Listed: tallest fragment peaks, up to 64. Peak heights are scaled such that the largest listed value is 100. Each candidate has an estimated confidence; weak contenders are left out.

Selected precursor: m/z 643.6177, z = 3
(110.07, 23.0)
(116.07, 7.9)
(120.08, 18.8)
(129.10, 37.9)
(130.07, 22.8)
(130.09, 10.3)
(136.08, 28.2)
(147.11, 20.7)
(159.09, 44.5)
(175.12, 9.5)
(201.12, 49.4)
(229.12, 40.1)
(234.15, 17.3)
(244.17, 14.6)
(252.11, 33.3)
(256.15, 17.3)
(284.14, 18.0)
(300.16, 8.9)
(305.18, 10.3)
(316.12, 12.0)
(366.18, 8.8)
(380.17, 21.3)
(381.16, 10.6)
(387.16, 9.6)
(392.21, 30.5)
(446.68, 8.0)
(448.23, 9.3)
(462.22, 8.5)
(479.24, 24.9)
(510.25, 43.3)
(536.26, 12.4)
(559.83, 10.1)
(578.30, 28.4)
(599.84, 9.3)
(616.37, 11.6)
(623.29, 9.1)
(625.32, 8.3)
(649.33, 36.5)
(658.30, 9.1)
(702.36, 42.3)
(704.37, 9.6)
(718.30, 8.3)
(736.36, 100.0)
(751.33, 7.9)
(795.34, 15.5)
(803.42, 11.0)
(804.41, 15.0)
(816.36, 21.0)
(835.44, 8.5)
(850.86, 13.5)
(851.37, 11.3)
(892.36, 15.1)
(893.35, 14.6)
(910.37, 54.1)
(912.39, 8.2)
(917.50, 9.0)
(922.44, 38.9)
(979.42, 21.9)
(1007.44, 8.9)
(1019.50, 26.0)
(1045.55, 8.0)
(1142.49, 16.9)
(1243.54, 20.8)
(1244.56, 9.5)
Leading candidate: NHQVGSGN(deam)DPWSAWSASK
Chance of being right: 90%
Chemical formula: C83H117N25O29 | Error: -7.1 ppm | Share of listed intensity explained: 57% | Bonds covered: 15 of 17 | From protein: Sorting nexin-9 (SNX9, Q9Y5X1) | Position in protein: 98-115 | Observed mass: 1927.831 Da
Annotated peaks: 110.07 = imm. H, 129.10 = y1-H2O+, 130.09 = y1-NH3+, 147.11 = y1+, 159.09 = imm. W, 234.15 = y2+, 252.11 = b2+, 256.15 = int. PW-CO, 284.14 = int. PW, 305.18 = y3+, 380.17 = b3+, 392.21 = y4+, 446.68 = b9-H2O++, 462.22 = b4-NH3+, 479.24 = b4+, 510.25 = y9++, 536.26 = b5+, 578.30 = y5+, 623.29 = b6+, 649.33 = y6+, 736.36 = y7+, 795.34 = b8+, 892.36 = b9-H2O+, 893.35 = b9-NH3+, 910.37 = b9+, 922.44 = y8+, 1019.50 = y9+

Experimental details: Origin (species): Homo sapiens. Ions fragmented via HCD.